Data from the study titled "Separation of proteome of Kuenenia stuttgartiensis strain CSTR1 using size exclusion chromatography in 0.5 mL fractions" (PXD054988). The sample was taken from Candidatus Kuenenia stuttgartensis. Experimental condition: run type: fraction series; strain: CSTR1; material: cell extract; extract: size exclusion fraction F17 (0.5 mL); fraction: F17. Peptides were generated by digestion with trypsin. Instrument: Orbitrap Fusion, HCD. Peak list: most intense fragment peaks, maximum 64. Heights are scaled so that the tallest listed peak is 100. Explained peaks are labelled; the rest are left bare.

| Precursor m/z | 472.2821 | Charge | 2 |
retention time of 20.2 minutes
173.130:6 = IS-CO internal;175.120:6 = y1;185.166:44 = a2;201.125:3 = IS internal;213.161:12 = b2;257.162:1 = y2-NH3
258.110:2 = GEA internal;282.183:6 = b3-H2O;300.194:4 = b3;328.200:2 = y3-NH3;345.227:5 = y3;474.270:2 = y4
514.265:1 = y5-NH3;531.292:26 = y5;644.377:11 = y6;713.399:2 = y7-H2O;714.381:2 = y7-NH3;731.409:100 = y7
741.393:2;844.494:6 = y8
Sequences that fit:
#1 VISIGEAVR	99%
PTMs: none
Matched intensity: 99%
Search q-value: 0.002
Protein match: 3-oxoacyl-[acyl-carrier-protein] synthase 2 (fabF, Q1PYH6)
Protein positions: 169-177
Organism: Kuenenia stuttgartiensis
Precursor neutral mass: 942.550 Da